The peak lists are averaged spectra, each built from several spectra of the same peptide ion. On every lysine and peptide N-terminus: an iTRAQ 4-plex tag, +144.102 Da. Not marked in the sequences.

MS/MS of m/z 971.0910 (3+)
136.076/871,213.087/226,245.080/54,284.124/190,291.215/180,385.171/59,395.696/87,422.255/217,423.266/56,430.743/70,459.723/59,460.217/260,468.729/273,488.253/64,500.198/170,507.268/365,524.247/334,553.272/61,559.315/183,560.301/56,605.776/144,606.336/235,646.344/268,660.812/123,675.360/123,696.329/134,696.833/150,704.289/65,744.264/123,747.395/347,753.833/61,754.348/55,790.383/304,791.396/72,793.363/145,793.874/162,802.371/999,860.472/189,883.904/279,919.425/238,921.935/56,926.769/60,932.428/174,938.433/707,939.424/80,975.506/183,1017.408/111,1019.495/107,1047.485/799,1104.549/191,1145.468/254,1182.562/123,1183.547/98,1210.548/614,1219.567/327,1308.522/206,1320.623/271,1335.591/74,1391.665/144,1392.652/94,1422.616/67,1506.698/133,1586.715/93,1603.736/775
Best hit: SFQVS(ph)DEQYPDATDEDLTSHMK, probability 0.99
Modifications: phosphorylation on S5
Chemical formula: C115[13C]6H184N29[15N]2O48PS
Cleavages seen: 17 of 21
Residues whose order the peaks leave open: S1-Q3, S5-E7
Marked peaks:
136.076,imm(Y)
213.087,int(PD)
245.080,int(DE)
284.124,int(PDA)
291.215,y1
385.171,int(PDAT)
422.255,y2
423.266,y2 iso1
430.743,y6++
488.253,y7++
500.198,int(PDATD)
507.268,b3
559.315,y3
606.336,b4
646.344,y4
660.812,y10++
675.360,b5-H3PO4
696.329,y11++
696.833,y11++ iso1
747.395,y5
790.383,b6-H3PO4
791.396,b6-H3PO4 iso1
793.363,y13-H2O++
793.874,y13-H2O++ iso1
802.371,y13++
860.472,y6
883.904,y14++
919.425,b7-H3PO4
938.433,precursor-H3PO4+++
939.424,y15-NH3++
975.506,y7
1017.408,b7
1047.485,b8-H3PO4
1104.549,y8
1145.468,b8
1210.548,b9-H3PO4
1219.567,y9
1308.522,b9
1320.623,y10
1391.665,y11
1392.652,y11 iso1
1422.616,b11-H3PO4
1506.698,y12
1586.715,y13-NH3
1603.736,y13

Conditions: Species of origin: Mus musculus. Fragmentation was done with HCD.